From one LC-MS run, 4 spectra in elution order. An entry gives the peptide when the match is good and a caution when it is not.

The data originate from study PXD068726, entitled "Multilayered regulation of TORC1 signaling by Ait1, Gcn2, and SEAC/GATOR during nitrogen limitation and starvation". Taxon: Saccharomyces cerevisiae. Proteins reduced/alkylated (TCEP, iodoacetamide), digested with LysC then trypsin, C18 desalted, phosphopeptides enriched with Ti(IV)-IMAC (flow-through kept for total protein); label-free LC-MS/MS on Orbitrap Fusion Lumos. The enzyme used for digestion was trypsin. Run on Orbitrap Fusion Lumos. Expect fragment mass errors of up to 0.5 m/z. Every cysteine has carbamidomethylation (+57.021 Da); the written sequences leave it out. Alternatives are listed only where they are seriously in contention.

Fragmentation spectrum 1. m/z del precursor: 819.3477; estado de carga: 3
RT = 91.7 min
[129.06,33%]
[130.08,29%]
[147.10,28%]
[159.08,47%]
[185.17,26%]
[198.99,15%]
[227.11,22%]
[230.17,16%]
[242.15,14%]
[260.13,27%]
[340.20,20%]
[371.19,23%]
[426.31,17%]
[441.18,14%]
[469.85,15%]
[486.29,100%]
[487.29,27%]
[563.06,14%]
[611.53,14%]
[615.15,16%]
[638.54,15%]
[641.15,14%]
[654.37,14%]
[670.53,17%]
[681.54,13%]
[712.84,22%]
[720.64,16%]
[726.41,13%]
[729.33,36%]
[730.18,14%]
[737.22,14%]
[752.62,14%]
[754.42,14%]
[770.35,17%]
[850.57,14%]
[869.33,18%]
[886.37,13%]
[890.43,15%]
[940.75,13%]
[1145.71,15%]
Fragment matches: 129.06 -> y1-H2O, 147.10 -> y1, 159.08 -> Imm-W, 242.15 -> y2-H2O, 260.13 -> y2, 371.19 -> y3-H2O, 426.31 -> b4-H3PO4, 486.29 -> y4, 487.29 -> y4 13C, 729.33 -> y6, 730.18 -> y6 13C, 737.22 -> b6, 752.62 -> y18 3+, 754.42 -> b7-H3PO4
Suggested sequence: ISS(ph)RVNDNNDDDDWNEPELK via the M+1 peak
Assignment confidence: 50%
Also possible: IS(ph)SRVNDNNDDDDWNEPELK via the M+1 peak 50%

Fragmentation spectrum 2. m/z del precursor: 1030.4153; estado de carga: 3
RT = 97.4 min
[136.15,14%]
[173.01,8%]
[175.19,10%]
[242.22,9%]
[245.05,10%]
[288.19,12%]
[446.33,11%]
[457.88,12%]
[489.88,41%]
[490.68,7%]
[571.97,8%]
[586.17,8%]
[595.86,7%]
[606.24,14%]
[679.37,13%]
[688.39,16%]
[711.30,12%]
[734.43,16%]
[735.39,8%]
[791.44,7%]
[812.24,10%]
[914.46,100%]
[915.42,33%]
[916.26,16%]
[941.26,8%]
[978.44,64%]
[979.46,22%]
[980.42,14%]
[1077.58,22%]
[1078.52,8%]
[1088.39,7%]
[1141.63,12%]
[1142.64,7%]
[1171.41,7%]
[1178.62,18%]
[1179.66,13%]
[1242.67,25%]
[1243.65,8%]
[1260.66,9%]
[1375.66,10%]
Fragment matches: 136.15 -> Imm-Y, 175.19 -> y1, 288.19 -> y2, 446.33 -> y4, 489.88 -> y8 2+, 606.24 -> y5, 688.39 -> b12-H3PO4 2+, 711.30 -> b6-H3PO4, 734.43 -> y6, 791.44 -> b6-H2O, 812.24 -> b7-H3PO4, 978.44 -> y8, 979.46 -> y8 13C, 1088.39 -> b9-H3PO4, 1141.63 -> y9, 1142.64 -> y9 13C, 1242.67 -> y10, 1243.65 -> y10 13C, 1260.66 -> b11-H3PO4, 1375.66 -> b12-H3PO4
Suggested sequence: MS(ph)DEEHTFETADAGSSATYPM(ox)QCSALR via the M+1 peak
Assignment confidence: 70%
Also possible: MSDEEHT(ph)FETADAGSSATYPM(ox)QCSALR via the M+1 peak 15%; MSDEEHTFET(ph)ADAGSSATYPM(ox)QCSALR via the M+1 peak 5%

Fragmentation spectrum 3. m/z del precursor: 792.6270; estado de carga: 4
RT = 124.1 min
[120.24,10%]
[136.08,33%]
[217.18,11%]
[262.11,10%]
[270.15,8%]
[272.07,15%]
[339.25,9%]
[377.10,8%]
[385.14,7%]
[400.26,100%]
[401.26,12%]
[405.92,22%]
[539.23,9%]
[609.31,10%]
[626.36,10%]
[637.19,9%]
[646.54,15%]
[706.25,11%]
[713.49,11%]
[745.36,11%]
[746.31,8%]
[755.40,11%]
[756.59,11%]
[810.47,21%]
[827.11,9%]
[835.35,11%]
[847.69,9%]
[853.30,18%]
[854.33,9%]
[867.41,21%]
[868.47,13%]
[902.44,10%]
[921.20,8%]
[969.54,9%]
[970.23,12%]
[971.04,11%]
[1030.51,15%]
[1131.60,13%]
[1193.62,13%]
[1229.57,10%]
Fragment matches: 120.24 -> Imm-F, 136.08 -> Imm-Y, 270.15 -> b2 or b5-H3PO4 2+, 339.25 -> b3-H3PO4, 400.26 -> y3, 401.26 -> y3 13C, 405.92 -> y7 2+, 609.31 -> a5, 626.36 -> b6-H3PO4, 637.19 -> b5, 706.25 -> b6-H2O, 713.49 -> y6, 755.40 -> b7-H3PO4, 810.47 -> y7, 835.35 -> b7-H2O, 847.69 -> y15 2+, 853.30 -> b7, 854.33 -> b7 13C, 867.41 -> y8, 868.47 -> y8 13C, 902.44 -> b8-H3PO4, 921.20 -> y16 2+, 969.54 -> y17 2+, 1030.51 -> y9, 1131.60 -> b10-H3PO4, 1193.62 -> y10, 1229.57 -> b10
Suggested sequence: RLS(ph)SLSEFNDPFSNAEVYYGPPTDPRK via the M+1 peak
Assignment confidence: 65%
Also possible: RLSS(ph)LSEFNDPFSNAEVYYGPPTDPRK via the M+1 peak 30%

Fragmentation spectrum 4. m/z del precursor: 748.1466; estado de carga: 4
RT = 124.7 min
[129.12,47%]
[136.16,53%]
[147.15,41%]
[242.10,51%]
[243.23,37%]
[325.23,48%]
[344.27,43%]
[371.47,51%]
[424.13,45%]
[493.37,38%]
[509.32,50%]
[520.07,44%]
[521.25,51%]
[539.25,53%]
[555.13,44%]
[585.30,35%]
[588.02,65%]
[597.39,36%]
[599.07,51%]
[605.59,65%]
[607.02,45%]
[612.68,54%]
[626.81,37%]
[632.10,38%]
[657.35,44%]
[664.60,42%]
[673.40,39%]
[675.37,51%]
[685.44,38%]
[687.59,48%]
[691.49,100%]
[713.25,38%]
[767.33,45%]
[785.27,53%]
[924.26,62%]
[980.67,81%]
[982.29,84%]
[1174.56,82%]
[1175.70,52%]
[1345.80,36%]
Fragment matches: 129.12 -> y1-H2O, 147.15 -> y1, 242.10 -> b2, 509.32 -> y4, 588.02 -> y11 2+, 657.35 -> b6, 713.25 -> y6, 785.27 -> b7, 980.67 -> y9, 982.29 -> y18 2+, 1174.56 -> y11, 1175.70 -> y11 13C
Suggested sequence: LQTVSQQIQPPLNVST(ph)PPPGIFGPQHK via the M+1 peak
Assignment confidence: 45%
Also possible: LQTVSQQIQPPLNVS(ph)TPPPGIFGPQHK via the M+1 peak 35%